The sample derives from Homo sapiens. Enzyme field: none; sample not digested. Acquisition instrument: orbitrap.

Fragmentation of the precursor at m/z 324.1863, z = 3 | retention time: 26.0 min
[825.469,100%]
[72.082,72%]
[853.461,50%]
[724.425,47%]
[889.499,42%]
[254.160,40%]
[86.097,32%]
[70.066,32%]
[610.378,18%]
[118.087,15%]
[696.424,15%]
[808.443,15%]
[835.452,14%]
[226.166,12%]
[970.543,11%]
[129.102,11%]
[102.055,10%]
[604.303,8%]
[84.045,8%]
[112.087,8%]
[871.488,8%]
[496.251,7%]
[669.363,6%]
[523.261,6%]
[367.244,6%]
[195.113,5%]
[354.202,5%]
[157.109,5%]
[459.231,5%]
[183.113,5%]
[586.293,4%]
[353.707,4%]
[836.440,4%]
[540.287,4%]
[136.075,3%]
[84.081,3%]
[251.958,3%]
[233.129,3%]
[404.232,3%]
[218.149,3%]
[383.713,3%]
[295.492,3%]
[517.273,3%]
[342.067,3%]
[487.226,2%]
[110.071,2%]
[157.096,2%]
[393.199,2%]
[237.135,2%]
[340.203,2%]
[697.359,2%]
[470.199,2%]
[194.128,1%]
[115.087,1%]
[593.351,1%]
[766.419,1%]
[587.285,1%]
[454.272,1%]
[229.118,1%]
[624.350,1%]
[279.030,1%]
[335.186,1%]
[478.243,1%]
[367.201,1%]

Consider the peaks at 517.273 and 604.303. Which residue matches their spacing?
They sit 87.030 apart, and that matches serine (S) (residue mass 87.032).

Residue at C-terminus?
Valine, symbol V.

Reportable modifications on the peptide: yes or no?
No reportable modification.

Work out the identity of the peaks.
- 118.087: y1
- 517.273: y4
- 604.303: y5
- 254.160: b2
- 367.244: b3
- 454.272: b4
- 610.378: b5
- 724.425: b6
- 853.461: b7
- 229.118: y2-H2O
- 586.293: y5-H2O
- 587.285: y5-NH3
- 237.135: b2-NH3
- 593.351: b5-NH3
- 353.707: b6-H2O²⁺
- 354.202: b6-NH3²⁺
- 835.452: b7-H2O
- 836.440: b7-NH3
- 226.166: a2
- 696.424: a6
- 825.469: a7
- 970.543: prec
- 487.226: int. SRNE
- 697.359: int. PLSRNE
- 70.066: Imm-P
- 72.082: Imm-V
- 84.045: Imm-E-H2O
- 86.097: Imm-L/I
- 102.055: Imm-E
- 112.087: Imm-R-NH3

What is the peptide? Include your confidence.
RPLSRNEV, high